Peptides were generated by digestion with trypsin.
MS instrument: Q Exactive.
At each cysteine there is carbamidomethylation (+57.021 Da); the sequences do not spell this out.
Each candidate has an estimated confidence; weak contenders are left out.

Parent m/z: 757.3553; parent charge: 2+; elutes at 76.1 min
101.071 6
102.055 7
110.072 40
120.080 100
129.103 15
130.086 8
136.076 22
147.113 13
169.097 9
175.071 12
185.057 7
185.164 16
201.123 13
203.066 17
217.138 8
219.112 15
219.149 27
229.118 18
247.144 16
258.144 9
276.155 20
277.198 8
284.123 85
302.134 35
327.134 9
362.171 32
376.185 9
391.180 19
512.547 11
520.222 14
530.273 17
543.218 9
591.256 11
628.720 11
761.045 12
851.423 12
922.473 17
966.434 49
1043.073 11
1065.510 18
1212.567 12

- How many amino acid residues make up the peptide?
  The peptide has 13 residues.

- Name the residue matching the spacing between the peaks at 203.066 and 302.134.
  It works out to 99.068, which fits valine (V) (residue mass 99.068).

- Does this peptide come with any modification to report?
  Nope.

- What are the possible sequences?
  DSVFVDLFAEDEK (99%)

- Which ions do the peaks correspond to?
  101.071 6 none
102.055 7 immonium E
110.072 40 none
120.080 100 immonium F
129.103 15 y1-H2O
130.086 8 y1-NH3
136.076 22 none
147.113 13 y1
169.097 9 none
175.071 12 a2
185.057 7 b2-H2O
185.164 16 none
201.123 13 internal DL-CO
203.066 17 b2
217.138 8 none
219.112 15 internal FA
219.149 27 internal VF-CO
229.118 18 internal DL
247.144 16 internal VF
258.144 9 y2-H2O
276.155 20 y2
277.198 8 none
284.123 85 b3-H2O
302.134 35 b3
327.134 9 none
362.171 32 internal FVD
376.185 9 internal DLF
391.180 19 y3
512.547 11 none
520.222 14 y4
530.273 17 none
543.218 9 none
591.256 11 y5
628.720 11 none
761.045 12 none
851.423 12 y7
922.473 17 none
966.434 49 y8
1043.073 11 none
1065.510 18 y9
1212.567 12 y10

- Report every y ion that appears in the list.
  y1, y2, y3, y4, y5, y7, y8, y9 and y10.

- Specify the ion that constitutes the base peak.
  The peak at m/z 120.080 is the ion immonium F, which here means the immonium ion of phenylalanine.